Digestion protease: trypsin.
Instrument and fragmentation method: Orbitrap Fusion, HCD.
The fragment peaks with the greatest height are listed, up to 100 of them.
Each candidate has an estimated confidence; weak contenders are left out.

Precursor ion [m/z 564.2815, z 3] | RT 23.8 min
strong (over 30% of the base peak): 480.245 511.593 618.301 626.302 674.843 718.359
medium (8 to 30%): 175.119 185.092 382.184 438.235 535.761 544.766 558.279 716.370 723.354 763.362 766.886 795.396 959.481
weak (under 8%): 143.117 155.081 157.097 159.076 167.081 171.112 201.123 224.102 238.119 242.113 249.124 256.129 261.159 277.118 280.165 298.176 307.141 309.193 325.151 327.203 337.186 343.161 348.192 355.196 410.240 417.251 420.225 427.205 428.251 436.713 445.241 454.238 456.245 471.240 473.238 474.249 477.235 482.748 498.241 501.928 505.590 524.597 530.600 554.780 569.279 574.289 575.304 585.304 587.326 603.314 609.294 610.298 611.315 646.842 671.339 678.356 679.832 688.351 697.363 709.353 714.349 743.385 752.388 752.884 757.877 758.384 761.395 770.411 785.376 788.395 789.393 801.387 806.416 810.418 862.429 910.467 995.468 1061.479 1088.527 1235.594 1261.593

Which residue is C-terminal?
Arginine, i.e. R.

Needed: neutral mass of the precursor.
1689.823 Da; that is (m/z − 1.00728) times 3.

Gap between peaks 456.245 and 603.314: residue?
A difference of 147.069 is observed; it matches phenylalanine (F), residue mass 147.068.

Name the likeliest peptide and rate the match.
TGPSLFEPVHGAAHDR
Assignment confidence: 0.99

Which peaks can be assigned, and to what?
175.119 y1
427.205 y3
498.241 y4
569.279 y5
626.302 y6
763.362 y7
382.184 y7(2+)
862.429 y8
959.481 y9
480.245 y9(2+)
1088.527 y10
544.766 y10(2+)
1235.594 y11
618.301 y11(2+)
674.843 y12(2+)
718.359 y13(2+)
766.886 y14(2+)
511.593 y14(3+)
795.396 y15(2+)
530.600 y15(3+)
159.076 b2
256.129 b3
343.161 b4
456.245 b5
603.314 b6
471.240 y9-18(2+)
535.761 y10-18(2+)
609.294 y11-18(2+)
709.353 y13-18(2+)
757.877 y14-18(2+)
238.119 b3-18
325.151 b4-18
438.235 b5-18
585.304 b6-18
714.349 b7-18
910.467 b9-18
428.251 a5
558.279 precursor-18(3+)
155.081 internal GP
157.097 internal PS-28
167.081 internal PS-18
185.092 internal PS
201.123 internal SL
224.102 internal GPS-18
242.113 internal GPS
249.124 internal FE-28
261.159 internal LF
277.118 internal FE
280.165 internal PSL-18
298.176 internal PSL
348.192 internal SLF
355.196 internal GPSL
473.238 internal FEPV
477.235 internal SLFE
574.289 internal PSLFE
671.339 internal PSLFEP
758.384 y14-18(2+) iso1